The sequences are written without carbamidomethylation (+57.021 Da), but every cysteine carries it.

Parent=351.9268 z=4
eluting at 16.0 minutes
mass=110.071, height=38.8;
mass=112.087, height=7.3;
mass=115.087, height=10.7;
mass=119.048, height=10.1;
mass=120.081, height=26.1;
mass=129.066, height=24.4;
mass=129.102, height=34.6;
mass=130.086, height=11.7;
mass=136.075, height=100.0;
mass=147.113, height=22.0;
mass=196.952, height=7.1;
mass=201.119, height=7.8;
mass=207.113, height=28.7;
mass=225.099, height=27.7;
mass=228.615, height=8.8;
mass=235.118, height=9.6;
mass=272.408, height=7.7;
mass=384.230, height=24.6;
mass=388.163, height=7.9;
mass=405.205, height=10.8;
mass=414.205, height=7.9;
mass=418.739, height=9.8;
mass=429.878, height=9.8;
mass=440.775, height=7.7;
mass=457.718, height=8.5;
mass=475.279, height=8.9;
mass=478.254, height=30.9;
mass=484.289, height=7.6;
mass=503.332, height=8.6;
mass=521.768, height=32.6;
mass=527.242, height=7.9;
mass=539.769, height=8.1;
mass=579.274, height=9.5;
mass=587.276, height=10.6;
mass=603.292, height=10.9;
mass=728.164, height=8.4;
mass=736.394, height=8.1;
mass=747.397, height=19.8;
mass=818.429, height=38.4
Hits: {"GAAYSHAEDSIRK": 0.99}
PTMs: none | Elemental formula: C59H93N19O21 | Explained intensity: 61% | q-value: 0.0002 | From protein: 2-hydroxyacyl-CoA lyase 1 (Hacl1, Q9QXE0) | Protein positions: 226-238 | Protein's organism: Mus musculus | Observed mass: 1403.678 Da
Marked peaks:
mass=110.071, height=38.8 Imm-H;
mass=112.087, height=7.3 Imm-R-NH3;
mass=115.087, height=10.7 ?;
mass=119.048, height=10.1 ?;
mass=120.081, height=26.1 ?;
mass=129.066, height=24.4 b2;
mass=129.102, height=34.6 y1-H2O;
mass=130.086, height=11.7 y1-NH3;
mass=136.075, height=100.0 Imm-Y;
mass=147.113, height=22.0 y1;
mass=196.952, height=7.1 ?;
mass=201.119, height=7.8 ?;
mass=207.113, height=28.7 ?;
mass=225.099, height=27.7 SH internal;
mass=228.615, height=8.8 ?;
mass=235.118, height=9.6 ?;
mass=272.408, height=7.7 ?;
mass=384.230, height=24.6 ?;
mass=388.163, height=7.9 YSH internal;
mass=405.205, height=10.8 ?;
mass=414.205, height=7.9 ?;
mass=418.739, height=9.8 ?;
mass=429.878, height=9.8 ?;
mass=440.775, height=7.7 ?;
mass=457.718, height=8.5 ?;
mass=475.279, height=8.9 ?;
mass=478.254, height=30.9 y8++;
mass=484.289, height=7.6 ?;
mass=503.332, height=8.6 y4;
mass=521.768, height=32.6 y9++;
mass=527.242, height=7.9 ?;
mass=539.769, height=8.1 ?;
mass=579.274, height=9.5 ?;
mass=587.276, height=10.6 ?;
mass=603.292, height=10.9 y10++;
mass=728.164, height=8.4 ?;
mass=736.394, height=8.1 ?;
mass=747.397, height=19.8 y6;
mass=818.429, height=38.4 y7

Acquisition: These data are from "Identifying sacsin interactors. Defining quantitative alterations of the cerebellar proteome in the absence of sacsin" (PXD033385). Species in the dataset: Homo sapiens and Mus musculus. Conditions of this sample: strain: C57BL/6; material: cerebellum; genotype: wild type; extract: whole tissue lysate (8 M urea); method: Orbitrap Exploris 480. Digestion protease: trypsin. The data were collected using HCD fragmentation.